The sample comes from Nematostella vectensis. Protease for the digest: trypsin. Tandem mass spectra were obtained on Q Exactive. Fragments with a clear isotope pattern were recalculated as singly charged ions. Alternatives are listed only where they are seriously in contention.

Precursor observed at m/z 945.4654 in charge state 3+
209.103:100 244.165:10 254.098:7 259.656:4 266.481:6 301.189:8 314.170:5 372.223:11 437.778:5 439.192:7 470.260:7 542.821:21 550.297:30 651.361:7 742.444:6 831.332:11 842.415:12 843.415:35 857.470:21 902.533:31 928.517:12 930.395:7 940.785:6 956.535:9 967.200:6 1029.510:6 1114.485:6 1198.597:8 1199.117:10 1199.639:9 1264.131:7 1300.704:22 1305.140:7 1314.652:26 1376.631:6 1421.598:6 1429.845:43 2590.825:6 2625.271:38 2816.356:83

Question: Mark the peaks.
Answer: 244.165 [y2 +PK], 301.189 [y3 +G], 372.223 [y4 +A], 742.444 [y8], 857.470 [y9 +D], 956.535 [y10 +V], 542.821 [y11^2 +K], 1300.704 [y13 +TD], 1198.597 [y23^2], 842.415 [y24^3 +E], 209.103 [b2 +HA], 439.192 [b4 +TE], 831.332 [b8], 930.395 [b9 +V], 1421.598 [b13], 470.260 [y10-NH3^2], 1305.140 [y25-NH3^2]

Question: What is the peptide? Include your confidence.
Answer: HATEGGYDVTFENLTDKVDTLGVAGPK
Estimated probability: 99%